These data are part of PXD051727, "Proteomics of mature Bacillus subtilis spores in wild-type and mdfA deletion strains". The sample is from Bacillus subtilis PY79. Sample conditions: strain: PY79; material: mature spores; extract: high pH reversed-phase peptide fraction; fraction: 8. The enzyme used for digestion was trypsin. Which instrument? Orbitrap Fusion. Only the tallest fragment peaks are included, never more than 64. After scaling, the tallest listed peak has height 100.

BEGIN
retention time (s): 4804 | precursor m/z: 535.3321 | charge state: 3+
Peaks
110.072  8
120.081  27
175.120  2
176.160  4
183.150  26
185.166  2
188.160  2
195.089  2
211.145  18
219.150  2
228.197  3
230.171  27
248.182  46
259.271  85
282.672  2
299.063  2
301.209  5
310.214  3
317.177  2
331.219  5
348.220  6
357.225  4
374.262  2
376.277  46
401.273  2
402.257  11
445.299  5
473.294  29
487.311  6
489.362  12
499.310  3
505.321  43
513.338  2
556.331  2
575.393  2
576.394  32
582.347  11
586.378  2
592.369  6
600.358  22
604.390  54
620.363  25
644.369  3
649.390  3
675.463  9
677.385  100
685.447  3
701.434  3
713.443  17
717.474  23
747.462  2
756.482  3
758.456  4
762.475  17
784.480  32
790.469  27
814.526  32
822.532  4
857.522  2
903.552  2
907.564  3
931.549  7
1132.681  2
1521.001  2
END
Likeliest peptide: [TMT6plex]-TAAFGIPLVEK[TMT6plex] (confident)
Modifications: a TMT 6/10/11-plex tag on the N-terminus and a TMT 6/10/11-plex tag on K11
Molecular formula: C70[13C]8H128N14[15N]2O19
Precursor mass error: -0.4 ppm
Intensity explained: 60%
Cleavages seen: 10 of 10
Protein: DEAD-box ATP-dependent RNA helicase CshA (cshA, P96614)
Measured neutral mass: 1602.974 Da
Stretches of unproven order: none
Assigned peaks: 376.28 [y1] | 505.32 [y2] | 604.39 [y3] | 717.47 [y4] | 814.53 [y5] | 331.22 [b1] | 402.26 [b2] | 473.29 [b3] | 620.36 [b4] | 677.39 [b5] | 790.47 [b6] | 487.31 [y2-H2O] | 586.38 [y3-H2O] | 374.26 [a2] | 445.30 [a3] | 592.37 [a4] | 649.39 [a5] | 762.48 [a6] | 183.15 [int IP-CO] | 211.15 [int IP] | 310.21 [int PLV] | 120.08 [imm. F] | 230.17 [intact tag]
Probably mixed in: [TMT6plex]-APTTLAFVSLK[TMT6plex]/3 at m/z 536.00, with 489.36 [y2] | 499.31 [b3] | 576.39 [y3] | 600.36 [b4] | 675.46 [y4] | 713.44 [b5] | 784.48 [b6] | 822.53 [y5] | 931.55 [b7]